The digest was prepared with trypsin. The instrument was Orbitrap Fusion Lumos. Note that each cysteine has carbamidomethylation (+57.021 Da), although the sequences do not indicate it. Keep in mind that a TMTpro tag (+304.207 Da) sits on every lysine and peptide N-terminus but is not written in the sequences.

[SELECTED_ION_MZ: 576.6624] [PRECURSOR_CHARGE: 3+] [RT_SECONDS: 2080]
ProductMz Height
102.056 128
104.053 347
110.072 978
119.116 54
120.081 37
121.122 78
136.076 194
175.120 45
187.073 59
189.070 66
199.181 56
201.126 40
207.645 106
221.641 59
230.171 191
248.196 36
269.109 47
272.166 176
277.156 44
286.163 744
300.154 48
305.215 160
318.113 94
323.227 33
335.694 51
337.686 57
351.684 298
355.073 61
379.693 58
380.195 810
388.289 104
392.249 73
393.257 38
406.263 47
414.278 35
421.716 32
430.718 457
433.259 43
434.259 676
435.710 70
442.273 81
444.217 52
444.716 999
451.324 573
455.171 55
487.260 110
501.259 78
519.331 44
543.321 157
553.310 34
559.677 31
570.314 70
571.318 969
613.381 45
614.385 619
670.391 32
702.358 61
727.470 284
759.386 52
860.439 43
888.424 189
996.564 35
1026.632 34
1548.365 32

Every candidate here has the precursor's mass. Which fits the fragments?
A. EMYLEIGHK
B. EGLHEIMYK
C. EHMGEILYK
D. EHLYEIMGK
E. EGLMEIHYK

Result: C, EHMGEILYK. b and y ions that find a matching peak: 2 for A, 3 for B, 14 for C, 4 for D and 3 for E.

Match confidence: confident, 99%
Interpreted peaks:
102.056  imm. E
104.053  imm. M
110.072  imm. H
136.076  imm. Y
187.073  internal-GE
189.070  internal-MG
269.109  internal-HM
277.156  b2-H2O^2+
286.163  b2^2+
300.154  internal-GEI
305.215  whole tag
318.113  internal-MGE
351.684  b3^2+
380.195  b4^2+
406.263  a1
434.259  b1
435.710  b5-H2O^2+
444.716  b5^2+
451.324  y1
455.171  internal-HMGE
501.259  b6^2+
543.321  a2
553.310  b2-H2O
571.318  b2
614.385  y2
702.358  b3
727.470  y3
759.386  b4
888.424  b5
1026.632  y6